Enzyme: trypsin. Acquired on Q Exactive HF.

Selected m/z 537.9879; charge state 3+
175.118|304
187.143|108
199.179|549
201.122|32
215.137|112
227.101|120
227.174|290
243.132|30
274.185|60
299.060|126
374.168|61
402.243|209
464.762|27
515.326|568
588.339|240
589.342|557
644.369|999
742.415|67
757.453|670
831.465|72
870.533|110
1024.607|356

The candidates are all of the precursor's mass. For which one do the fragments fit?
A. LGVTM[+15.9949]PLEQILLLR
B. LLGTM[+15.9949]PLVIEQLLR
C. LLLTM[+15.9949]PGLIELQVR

Best fit: C
How many b and y ions does each candidate match? 1 for A, 4 for B and 11 for C.

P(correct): 0.99
Marked peaks:
644.369  y5
757.453  y6
515.326  y4
199.179  a2
1024.607  y9
175.118  y1
227.174  b2
588.339  b5
402.243  y3
215.137  internal LT
870.533  y7
187.143  internal LT-CO
742.415  b7
274.185  y2
243.132  internal IE